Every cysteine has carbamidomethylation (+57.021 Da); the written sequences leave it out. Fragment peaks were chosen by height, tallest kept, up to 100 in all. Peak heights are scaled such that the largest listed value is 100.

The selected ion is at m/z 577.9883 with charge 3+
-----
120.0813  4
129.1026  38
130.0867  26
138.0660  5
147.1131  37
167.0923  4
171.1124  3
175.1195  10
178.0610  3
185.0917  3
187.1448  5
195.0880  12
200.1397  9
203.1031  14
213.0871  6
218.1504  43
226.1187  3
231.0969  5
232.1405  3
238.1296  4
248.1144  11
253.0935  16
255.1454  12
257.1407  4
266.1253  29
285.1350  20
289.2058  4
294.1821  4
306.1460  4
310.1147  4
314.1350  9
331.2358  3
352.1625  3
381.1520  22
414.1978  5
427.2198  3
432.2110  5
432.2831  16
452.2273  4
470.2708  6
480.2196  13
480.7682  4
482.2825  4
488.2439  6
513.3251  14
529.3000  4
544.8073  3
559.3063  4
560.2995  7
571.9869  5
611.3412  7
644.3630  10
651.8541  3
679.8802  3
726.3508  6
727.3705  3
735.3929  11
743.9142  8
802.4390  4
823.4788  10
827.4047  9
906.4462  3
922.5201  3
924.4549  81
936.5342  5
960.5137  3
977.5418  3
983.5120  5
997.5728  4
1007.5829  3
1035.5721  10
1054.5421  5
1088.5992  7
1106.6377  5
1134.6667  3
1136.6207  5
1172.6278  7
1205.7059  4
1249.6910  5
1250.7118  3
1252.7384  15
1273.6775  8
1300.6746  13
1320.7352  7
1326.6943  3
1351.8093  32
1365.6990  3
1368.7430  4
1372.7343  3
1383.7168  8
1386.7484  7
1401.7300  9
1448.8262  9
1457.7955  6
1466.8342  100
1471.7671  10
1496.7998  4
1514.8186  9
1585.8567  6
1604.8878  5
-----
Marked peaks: 147.1131 y1+ +K, 218.1504 y2+ +A, 331.2358 y3+ +I, 432.2831 y4+ +T, 644.3630 y6+ +PD, 997.5728 y9+ +PQK, 1252.7384 y11+ +VR, 1351.8093 y12+ +V, 1466.8342 y13+ +D, 266.1253 b3+ +AGH, 381.1520 b4+ +D, 480.2196 b5+ +V, 735.3929 b7+ +VR, 960.5137 b9+ +PQ, 1088.5992 b10+ +K, 544.8073 b10++, 1300.6746 b12+ +PD, 1401.7300 b13+ +T, 1514.8186 b14+ +I, 1585.8567 b15+ +A, 129.1026 y1-H2O+, 130.0867 y1-NH3+, 200.1397 y2-H2O+, 529.3000 y5-H2O+, 1448.8262 y13-H2O+, 248.1144 b3-H2O+, 1383.7168 b13-H2O+, 1496.7998 b14-H2O+, 238.1296 a3+, 452.2273 a5+, 571.9869 precursor-H2O+++, 167.0923 internal-GH-CO, 185.0917 internal-PD-CO, 195.0880 internal-GH, 213.0871 internal-PD, 226.1187 internal-PQ, 253.0935 internal-HD, 310.1147 internal-GHD, 314.1350 internal-PDT, 352.1625 internal-HDV, 427.2198 internal-PDTI, 470.2708 internal-DVVR
Leading candidate: AGHDVVRPQKPDTIAK
Estimated confidence: 0.99
Mods: none
Monoisotopic mass: 1730.9428 Da
Error: +0.2 ppm
Bonds covered: 10 of 15
Source protein: Threonine synthase (thrC3, A0ABY3Z0Q9)
Protein positions: 302-317
Species: Streptomyces rimosus
Stretches of unproven order: A1-H3, V6-R7, P8-Q9, P11-D12

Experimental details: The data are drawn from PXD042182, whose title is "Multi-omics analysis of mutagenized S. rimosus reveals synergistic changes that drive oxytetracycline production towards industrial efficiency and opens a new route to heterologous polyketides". Sample origin: Streptomyces rimosus subsp. rimosus. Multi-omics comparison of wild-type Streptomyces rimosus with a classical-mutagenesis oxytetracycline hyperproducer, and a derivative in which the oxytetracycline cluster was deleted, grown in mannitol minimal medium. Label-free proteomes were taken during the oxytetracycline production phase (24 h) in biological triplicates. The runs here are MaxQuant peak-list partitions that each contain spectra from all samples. Recorded for this sample: material: cells. The digestion used trypsin. Mass spectrometer used: Q Exactive HF. Peaks come from MaxQuant's processed lists, in which most multiply charged fragments are given as 1+.